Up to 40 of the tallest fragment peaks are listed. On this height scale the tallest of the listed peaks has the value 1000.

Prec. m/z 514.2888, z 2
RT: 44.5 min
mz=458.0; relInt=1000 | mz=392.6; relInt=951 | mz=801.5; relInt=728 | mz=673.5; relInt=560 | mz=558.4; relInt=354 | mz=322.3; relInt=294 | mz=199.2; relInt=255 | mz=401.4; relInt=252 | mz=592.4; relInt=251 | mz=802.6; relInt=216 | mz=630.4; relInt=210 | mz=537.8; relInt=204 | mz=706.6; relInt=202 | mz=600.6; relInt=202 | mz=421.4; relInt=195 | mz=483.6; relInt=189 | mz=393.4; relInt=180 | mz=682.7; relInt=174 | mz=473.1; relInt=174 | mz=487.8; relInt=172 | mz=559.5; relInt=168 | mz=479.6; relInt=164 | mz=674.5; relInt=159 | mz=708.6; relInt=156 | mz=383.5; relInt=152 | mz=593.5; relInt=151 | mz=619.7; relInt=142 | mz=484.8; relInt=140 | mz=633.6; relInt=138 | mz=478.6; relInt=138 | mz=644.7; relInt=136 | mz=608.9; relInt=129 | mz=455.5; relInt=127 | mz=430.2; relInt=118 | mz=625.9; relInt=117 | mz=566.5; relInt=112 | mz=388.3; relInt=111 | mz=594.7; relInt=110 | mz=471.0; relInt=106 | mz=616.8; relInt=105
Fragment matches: {"y2": 322.3, "y3": 421.4, "y4": 558.4, "y5": 673.5, "y6": 801.5, "y6^2": 401.4, "y7^2": 458.0, "b6": 706.6, "y6-H2O^2": 392.6, "y4 13C": 559.5, "y5 13C": 674.5, "y6 13C": 802.6}
Rank 1: ILQDHVFR
Estimated probability: 0.99
Other possibilities: none in contention
Mods: none
Theoretical neutral mass: 1026.5611 Da
Share of listed intensity explained: 54%
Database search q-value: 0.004

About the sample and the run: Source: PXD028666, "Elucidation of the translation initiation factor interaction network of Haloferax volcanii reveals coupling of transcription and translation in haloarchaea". Sample source (organism): Haloferax volcanii. Experimental condition: material: cytoplasmic extract, nickel affinity eluate; extract: His6-tag co-affinity isolation, tryptic digest. enzyme=trypsin. Instrument: LTQ Orbitrap Velos; fragmentation: CID. MS2 resolution: low (0.5 m/z tolerance).